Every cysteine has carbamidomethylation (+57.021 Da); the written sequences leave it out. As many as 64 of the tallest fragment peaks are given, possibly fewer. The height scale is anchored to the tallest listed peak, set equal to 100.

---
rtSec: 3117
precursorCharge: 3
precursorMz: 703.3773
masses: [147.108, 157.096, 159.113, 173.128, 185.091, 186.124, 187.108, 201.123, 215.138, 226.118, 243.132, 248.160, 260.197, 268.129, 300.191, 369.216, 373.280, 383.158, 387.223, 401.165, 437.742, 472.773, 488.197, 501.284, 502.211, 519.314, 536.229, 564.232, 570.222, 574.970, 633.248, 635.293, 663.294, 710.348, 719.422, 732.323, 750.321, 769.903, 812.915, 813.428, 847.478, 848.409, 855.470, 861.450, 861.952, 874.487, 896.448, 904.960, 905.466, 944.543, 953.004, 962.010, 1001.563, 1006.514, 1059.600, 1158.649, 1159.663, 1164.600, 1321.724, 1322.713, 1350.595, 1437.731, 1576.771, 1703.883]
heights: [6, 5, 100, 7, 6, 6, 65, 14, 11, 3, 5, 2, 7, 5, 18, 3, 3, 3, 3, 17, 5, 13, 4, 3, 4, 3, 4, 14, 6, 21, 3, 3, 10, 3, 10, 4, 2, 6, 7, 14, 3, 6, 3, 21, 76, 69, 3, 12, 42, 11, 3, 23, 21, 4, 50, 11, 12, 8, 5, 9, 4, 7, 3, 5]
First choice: SVLSPSTDYVGKPTTSDLLK (fairly confident, 90%)
Mods: none | Theoretical neutral mass: 2107.1049 Da | Mass error: +2.5 ppm | Species: Sordaria macrospora | Measured neutral mass: 2107.110 Da
Labelled peaks: 159.113 is a2 | 874.487 is y8 | 187.108 is b2 | 1059.600 is y10 | 861.450 is y16^2 | 300.191 is b3 | 401.165 is PSTD internal | 201.123 is LS internal | 564.232 is PSTDY internal | 904.960 is y17^2 | 663.294 is PSTDYV internal | 173.128 is LS-CO internal | 812.915 is y15^2 | 260.197 is y2 | 186.124 is GK internal | 185.091 is SP internal | 437.742 is y8^2 | 1321.724 is y12 | 157.096 is VG internal | 1703.883 is y16-H2O | 502.211 is PTTSD internal | 373.280 is y3 | 953.004 is y18-NH3^2 | 387.223 is b4 | 369.216 is b4-H2O | 896.448 is y17-NH3^2

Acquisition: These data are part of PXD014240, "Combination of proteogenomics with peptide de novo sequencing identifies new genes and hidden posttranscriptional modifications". The sample analysed here came from Sordaria macrospora. Sample conditions: strain: R19027 (wild type); genotype: wild type; genome: PRJNA391581; material: mycelium; time: 7 days; medium: BMM liquid medium; method: trypsin digestion, pH 8. Proteolytic enzyme: trypsin.